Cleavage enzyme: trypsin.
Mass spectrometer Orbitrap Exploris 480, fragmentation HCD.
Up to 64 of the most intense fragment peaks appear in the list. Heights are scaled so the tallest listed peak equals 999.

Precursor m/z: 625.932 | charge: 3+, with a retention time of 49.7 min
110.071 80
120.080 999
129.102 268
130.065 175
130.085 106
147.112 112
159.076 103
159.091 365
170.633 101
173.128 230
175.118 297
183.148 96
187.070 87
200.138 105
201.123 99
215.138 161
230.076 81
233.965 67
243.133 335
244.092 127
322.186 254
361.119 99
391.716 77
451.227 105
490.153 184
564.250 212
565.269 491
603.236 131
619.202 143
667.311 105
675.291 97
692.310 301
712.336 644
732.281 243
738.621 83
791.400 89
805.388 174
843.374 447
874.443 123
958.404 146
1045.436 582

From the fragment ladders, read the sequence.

The precursor has m/z 625.932 and charge 3+, which gives a neutral mass of 1874.774 Da.

y series, read from the C-terminus, beginning at water plus a proton (19.018):
y1 175.118: +156.100 = R
y2 322.186: +147.068 = F
y3 451.227: +129.041 = E
y4 565.269: +114.042 = N
y5 712.336: +147.067 = F
y6 843.374: +131.038 = M
y7 958.404: +115.030 = D
y8 1045.436: +87.032 = S
What remains between the final y ion and the whole peptide (MH+)? 830.35 = an unassigned stretch

b series, N-terminal end first, starting from the mass of a proton (1.007):
b2 243.133: +242.126 = a gap, perhaps E + L/I, or K + N
b(n) 603.236: +360.103 = an unassigned stretch
b(n) 732.281: +129.045 = E

Across the two ladders, b 732.281 to the complement of y 1045.436: 99.07 = V

These singly charged ions give only part of the sequence: {242.126}{360.103}EVSDMFNEFR.

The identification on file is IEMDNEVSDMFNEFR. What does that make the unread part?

The gap of 242.126 is IE, calculated 242.127.
The gap of 360.103 is MDN, calculated 360.110.
Calculated mass 1874.781 Da; observed 1874.774 Da.

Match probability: 99%
What each peak is: 120.080 is immonium F, 175.118 is y1, 215.138 is a2, 230.076 is int. DN, 243.133 is b2, 244.092 is int. NE, 322.186 is y2, 451.227 is y3, 565.269 is y4, 603.236 is b5, 712.336 is y5, 732.281 is b6, 843.374 is y6, 958.404 is y7, 1045.436 is y8